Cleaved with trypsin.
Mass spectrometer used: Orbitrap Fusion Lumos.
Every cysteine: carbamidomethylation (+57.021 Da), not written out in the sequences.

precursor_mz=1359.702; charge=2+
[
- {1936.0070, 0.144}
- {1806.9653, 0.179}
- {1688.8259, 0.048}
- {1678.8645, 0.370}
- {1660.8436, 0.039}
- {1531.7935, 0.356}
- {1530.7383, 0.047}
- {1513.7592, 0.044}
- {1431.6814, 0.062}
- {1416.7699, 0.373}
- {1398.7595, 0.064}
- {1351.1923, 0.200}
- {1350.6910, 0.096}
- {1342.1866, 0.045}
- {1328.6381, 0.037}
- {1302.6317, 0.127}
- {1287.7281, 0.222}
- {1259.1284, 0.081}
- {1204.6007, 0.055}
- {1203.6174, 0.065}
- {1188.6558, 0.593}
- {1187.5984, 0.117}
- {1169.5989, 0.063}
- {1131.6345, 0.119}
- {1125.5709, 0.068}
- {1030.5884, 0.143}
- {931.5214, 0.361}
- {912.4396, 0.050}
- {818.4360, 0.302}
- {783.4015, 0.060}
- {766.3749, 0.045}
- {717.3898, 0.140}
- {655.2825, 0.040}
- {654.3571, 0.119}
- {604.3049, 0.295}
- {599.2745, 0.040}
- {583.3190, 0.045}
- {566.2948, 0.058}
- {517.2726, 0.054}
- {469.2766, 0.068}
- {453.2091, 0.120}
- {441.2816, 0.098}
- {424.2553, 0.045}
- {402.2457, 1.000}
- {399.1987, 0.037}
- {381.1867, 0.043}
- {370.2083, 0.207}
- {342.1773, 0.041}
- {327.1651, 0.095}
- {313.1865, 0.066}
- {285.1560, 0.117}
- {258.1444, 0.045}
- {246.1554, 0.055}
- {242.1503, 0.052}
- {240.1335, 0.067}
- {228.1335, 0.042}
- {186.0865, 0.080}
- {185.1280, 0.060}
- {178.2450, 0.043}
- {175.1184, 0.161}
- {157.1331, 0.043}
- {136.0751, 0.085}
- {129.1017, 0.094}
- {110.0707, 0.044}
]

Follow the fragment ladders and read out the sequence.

For precursor m/z 1359.702 and charge 2+: neutral mass 2717.389 Da.

y ladder (C-terminus first), start = water + proton (19.018):
y1 175.1184: +156.1006 = R
y2 246.1554: +71.0370 = A
y? 402.2457: +156.0903 = perhaps R, or G + V (order unknown)
y? 517.2726: +115.0269 = D
y? 604.3049: +87.0323 = S
y? 717.3898: +113.0849 = L/I
y? 818.4360: +101.0462 = T
y? 931.5214: +113.0854 = L/I
y? 1030.5884: +99.0670 = V
y? 1131.6345: +101.0461 = T
y? 1188.6558: +57.0213 = G
y? 1287.7281: +99.0723 = V
y? 1416.7699: +129.0418 = E
y? 1531.7935: +115.0236 = D
y? 1678.8645: +147.0710 = F
y? 1806.9653: +128.1008 = K
y? 1936.0070: +129.0417 = E
Gap from the last y ion to MH+: 782.39 = a gap (residues unknown)

b ladder from the N-terminus, baseline proton = 1.007:
b2 185.1280: +184.1207 = perhaps A + L/I (order unknown)
b3 313.1865: +128.0585 = Q
b4 370.2083: +57.0218 = G
b5 469.2766: +99.0683 = V
b6 583.3190: +114.0424 = N
b7 654.3571: +71.0381 = A
b8 783.4015: +129.0444 = E
b9 912.4396: +129.0381 = E
b11 1187.5984: +275.1588 = perhaps F + K (order unknown)
b12 1302.6317: +115.0333 = D
b13 1431.6814: +129.0497 = E
b14 1530.7383: +99.0569 = V
b16 1688.8259: +158.0876 = perhaps A + S, or G + T (order unknown)

Putting the steps together: <gap 184.1207>QGVNAEEKFDEVGTVLTLSD<gap 156.0903>AR. This is not a full sequence. Read L as L or I.

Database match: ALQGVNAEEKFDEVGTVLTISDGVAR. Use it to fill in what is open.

The gap of 184.1207 is AL, calculated 184.121.
The gap of 156.0903 is GV, calculated 156.090.
Peptide mass: 2717.387 Da (calculated).

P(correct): 99%
Peaks accounted for: a2 (157.13); y1 (175.12); b2 (185.13); internal QG (186.09); internal GVA (228.13); internal EK-H2O (240.13); internal LQ (242.15); y2 (246.16); internal EK (258.14); internal QGV (285.16); b3 (313.19); internal GVNA (342.18); b4 (370.21); internal QGVN (399.20); y4 (402.25); a5 (441.28); b5 (469.28); y5 (517.27); b6-NH3 (566.29); b6 (583.32); y6 (604.30); b7 (654.36); y7 (717.39); b8-NH3 (766.37); b8 (783.40); y8 (818.44); b9 (912.44); y9 (931.52); y10 (1030.59); y21++ (1125.57); y11 (1131.63); b11-H2O (1169.60); b11 (1187.60); y12 (1188.66); y23++ (1203.62); y24-NH3++ (1259.13); y13 (1287.73); b12 (1302.63); p-H2O++ (1350.69); p-NH3++ (1351.19); y14-H2O (1398.76); y14 (1416.77); b13 (1431.68); b14 (1530.74); y15 (1531.79); y16-H2O (1660.84); y16 (1678.86); b16 (1688.83); y17 (1806.97); y18 (1936.01)